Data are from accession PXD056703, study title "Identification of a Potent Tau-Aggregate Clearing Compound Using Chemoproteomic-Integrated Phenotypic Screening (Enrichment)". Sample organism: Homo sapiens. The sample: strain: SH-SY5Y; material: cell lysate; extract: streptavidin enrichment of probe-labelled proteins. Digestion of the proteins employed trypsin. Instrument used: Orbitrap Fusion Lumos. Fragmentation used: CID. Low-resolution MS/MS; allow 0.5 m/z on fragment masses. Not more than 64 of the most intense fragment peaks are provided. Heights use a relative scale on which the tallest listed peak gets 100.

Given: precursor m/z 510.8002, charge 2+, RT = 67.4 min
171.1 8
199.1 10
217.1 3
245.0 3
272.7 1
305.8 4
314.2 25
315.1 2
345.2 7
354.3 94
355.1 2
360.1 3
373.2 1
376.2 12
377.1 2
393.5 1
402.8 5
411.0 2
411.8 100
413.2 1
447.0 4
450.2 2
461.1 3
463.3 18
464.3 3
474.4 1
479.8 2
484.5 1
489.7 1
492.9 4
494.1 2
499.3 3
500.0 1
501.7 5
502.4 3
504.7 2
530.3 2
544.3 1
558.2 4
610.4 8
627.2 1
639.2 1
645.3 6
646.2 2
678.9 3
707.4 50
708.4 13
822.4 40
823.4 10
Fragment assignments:
171.1,a2+
199.1,b2+
314.2,b3+
354.3,y4++
376.2,y1+
377.1,y1+ M+1
411.8,y5++
461.1,y6++
463.3,y2+
464.3,y2+ M+1
501.7,precursor-H2O++
558.2,b5+
610.4,y3+
645.3,b6+
646.2,b6+ M+1
707.4,y4+
708.4,y4+ M+1
822.4,y5+
823.4,y5+ M+1
First choice: VVDPFSK[TMT6plex]
Confidence: confident
Competing matches: nothing close
Molecular formula: C45[13C]4H78N9[15N]O13
Backbone bonds with an ion: 6 of 6
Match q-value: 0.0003
Source protein: Small ribosomal subunit protein eS1 (RPS3A, P61247)
Species: Homo sapiens
Residues whose order the peaks leave open: none